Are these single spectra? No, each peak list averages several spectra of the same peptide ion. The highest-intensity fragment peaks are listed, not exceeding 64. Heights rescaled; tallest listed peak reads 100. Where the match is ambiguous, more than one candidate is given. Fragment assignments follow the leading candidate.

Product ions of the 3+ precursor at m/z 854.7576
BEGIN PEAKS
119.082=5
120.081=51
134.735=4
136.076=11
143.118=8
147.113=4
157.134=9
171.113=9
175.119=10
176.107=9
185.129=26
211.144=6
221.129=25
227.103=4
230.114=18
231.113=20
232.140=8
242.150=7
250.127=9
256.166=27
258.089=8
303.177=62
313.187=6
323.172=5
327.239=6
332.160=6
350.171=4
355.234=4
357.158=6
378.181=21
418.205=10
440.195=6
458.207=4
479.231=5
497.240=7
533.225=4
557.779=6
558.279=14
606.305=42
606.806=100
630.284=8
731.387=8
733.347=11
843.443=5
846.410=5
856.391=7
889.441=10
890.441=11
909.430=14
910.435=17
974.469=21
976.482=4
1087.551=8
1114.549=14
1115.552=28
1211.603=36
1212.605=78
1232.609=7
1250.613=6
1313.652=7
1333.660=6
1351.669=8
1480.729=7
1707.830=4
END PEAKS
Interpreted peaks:
120.08,Imm-F
175.12,y1
303.18,y2
323.17,int PPQ
332.16,int TFT-H2O
350.17,int TFT
418.21,y3
497.24,int FTFT
557.78,y10^2
606.31,y11^2
733.35,y6
889.44,y8
1087.55,y20-H2O^2
1114.55,y10
1211.60,y11
1232.61,b12-H2O
1250.61,b12
1333.66,b13-H2O
1351.67,b13
1707.83,y15
Best candidate: QNGAVDAAKFTFTPPQGVTVDDQR (good)
PTMs: none
Chemical formula: C111H172N32O38
Monoisotopic mass: 2561.2510 Da
Backbone bonds with an ion: 9 of 23
From protein: Outer-membrane lipoprotein carrier protein (lolA, P61316)
Organism: Escherichia coli

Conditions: The specimen is from Escherichia coli. Fragmentation technique: HCD.